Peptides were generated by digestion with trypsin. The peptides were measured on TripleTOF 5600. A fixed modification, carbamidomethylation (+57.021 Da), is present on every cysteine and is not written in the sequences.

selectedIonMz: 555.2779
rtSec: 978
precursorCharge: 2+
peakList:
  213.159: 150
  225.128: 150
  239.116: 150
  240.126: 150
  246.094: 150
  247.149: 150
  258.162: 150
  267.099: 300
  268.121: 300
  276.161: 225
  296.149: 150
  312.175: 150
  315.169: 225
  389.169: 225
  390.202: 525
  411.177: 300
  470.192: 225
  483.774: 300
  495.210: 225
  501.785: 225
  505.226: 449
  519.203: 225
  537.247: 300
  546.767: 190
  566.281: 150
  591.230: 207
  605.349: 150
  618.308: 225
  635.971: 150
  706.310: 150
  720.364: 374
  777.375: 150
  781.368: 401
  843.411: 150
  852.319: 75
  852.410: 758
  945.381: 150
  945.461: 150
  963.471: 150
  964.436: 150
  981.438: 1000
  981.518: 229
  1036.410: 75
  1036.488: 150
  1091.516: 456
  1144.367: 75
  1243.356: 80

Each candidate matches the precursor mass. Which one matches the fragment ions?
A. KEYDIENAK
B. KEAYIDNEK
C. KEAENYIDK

B fits best.

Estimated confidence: almost certain, 99%
Fragment ions: 390.202 [y3], 505.226 [y4], 618.308 [y5], 781.368 [y6], 852.410 [y7], 981.438 [y8], 720.364 [b6], 964.436 [y8-NH3], 546.767 [p-NH3++]